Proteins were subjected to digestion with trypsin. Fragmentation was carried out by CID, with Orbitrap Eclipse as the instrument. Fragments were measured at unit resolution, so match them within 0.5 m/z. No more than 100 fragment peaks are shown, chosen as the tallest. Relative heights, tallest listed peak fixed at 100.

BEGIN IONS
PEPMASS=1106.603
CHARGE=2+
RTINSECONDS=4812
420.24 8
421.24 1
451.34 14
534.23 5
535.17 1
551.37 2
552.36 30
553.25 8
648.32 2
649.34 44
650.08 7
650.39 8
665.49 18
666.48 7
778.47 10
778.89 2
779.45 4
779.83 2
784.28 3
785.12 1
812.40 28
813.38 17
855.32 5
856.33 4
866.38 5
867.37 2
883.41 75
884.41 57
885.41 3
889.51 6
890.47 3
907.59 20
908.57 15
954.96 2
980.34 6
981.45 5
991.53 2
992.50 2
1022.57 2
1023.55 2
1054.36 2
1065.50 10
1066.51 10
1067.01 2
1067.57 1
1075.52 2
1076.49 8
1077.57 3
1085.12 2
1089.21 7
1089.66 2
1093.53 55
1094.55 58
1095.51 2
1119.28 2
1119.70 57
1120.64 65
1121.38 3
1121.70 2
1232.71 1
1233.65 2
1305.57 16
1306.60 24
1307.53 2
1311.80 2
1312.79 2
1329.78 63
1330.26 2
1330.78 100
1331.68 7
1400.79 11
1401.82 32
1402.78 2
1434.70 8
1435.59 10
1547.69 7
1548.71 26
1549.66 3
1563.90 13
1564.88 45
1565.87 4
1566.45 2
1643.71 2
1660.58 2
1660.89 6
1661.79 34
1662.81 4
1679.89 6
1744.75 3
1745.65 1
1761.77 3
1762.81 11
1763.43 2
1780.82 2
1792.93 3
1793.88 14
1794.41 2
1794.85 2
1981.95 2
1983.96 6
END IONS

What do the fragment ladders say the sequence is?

The precursor sits at m/z 1106.603 with charge 2+, so the neutral mass is 2211.191 Da.

y ladder (C-terminus first), start = water + proton (19.018):
y1 451.34: +432.32 = K(+304.21)
y2 552.36: +101.02 = T
y3 665.49: +113.13 = L/I
y4 778.47: +112.98 = L/I
y5 907.59: +129.12 = E
y6 1022.57: +114.98 = D
y7 1119.70: +97.13 = P
y9 1329.78: +210.08 = a mass that would fit L/I + P
y10 1400.79: +71.01 = A
y11 1563.90: +163.11 = Y
y13 1792.93: +229.03 = a mass that would fit D + N, or Q + T
End of the y ladder to MH+: 419.27 = D with the terminal +304.21

b ladder, read from the N-terminal end, beginning with a proton (1.007):
b1 420.24: +419.23 = D with the terminal +304.21
b2 534.23: +113.99 = N
b3 649.34: +115.11 = D
b4 812.40: +163.06 = Y
b5 883.41: +71.01 = A
b6 980.34: +96.93 = P
b7 1093.53: +113.19 = L/I
b9 1305.57: +212.04 = a mass that would fit D + P, or L/I + V
b10 1434.70: +129.13 = E
b11 1547.69: +112.99 = L/I
b13 1761.77: +214.08 = a mass that would fit D + V, or L/I + T
(MH+ - H2O) less the final b ion: 432.42 = K(+304.21)

The peptide comes out as [+304.2071]-DNDYAPIPDEIITK[+304.2071], calculated mass 2211.192 Da. The ladders do not distinguish L from I.

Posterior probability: 0.99
Matched peaks: 420.24 b1, 421.24 b1+i, 451.34 y1, 534.23 b2, 535.17 b2+i, 552.36 y2, 553.25 y2+i, 649.34 b3, 665.49 y3, 666.48 y3+i, 778.47 y4, 784.28 a4, 812.40 b4, 813.38 b4+i, 855.32 a5, 866.38 b5-NH3, 867.37 b5-NH3+i, 883.41 b5, 889.51 y5-H2O, 907.59 y5, 908.57 y5+i, 980.34 b6, 1022.57 y6, 1065.50 a7, 1075.52 b7-H2O, 1076.49 b7-NH3, 1077.57 b7-NH3+i, 1093.53 b7, 1119.70 y7, 1305.57 b9, 1311.80 y9-H2O, 1329.78 y9, 1400.79 y10, 1434.70 b10, 1547.69 b11, 1563.90 y11, 1761.77 b13, 1792.93 y13